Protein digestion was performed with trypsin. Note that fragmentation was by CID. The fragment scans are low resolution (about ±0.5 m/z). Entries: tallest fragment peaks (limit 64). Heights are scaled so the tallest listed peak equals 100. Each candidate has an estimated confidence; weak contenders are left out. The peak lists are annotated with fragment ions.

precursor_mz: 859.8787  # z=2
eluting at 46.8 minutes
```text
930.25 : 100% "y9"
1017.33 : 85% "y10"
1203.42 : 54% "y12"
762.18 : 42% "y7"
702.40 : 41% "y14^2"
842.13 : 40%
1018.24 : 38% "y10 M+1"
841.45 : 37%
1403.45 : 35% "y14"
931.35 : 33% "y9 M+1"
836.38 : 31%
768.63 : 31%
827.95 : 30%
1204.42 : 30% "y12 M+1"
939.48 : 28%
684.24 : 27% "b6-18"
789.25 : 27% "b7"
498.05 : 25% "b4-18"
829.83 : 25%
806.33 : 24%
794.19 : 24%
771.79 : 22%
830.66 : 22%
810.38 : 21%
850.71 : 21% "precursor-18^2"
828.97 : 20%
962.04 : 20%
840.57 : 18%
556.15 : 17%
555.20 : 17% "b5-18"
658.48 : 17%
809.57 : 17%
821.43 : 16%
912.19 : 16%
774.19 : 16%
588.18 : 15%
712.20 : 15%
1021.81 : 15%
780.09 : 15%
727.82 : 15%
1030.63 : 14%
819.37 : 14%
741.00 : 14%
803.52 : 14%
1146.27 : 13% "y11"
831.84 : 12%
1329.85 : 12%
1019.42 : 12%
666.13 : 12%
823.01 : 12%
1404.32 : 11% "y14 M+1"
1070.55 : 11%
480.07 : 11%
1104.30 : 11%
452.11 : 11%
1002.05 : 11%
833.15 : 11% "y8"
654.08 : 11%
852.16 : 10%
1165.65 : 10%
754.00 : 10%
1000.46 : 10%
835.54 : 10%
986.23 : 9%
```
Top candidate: EWSLGESPAGGEEQDK [99%]
Modified residues: none
Theoretical neutral mass: 1717.7431 Da
Error: -0.2 ppm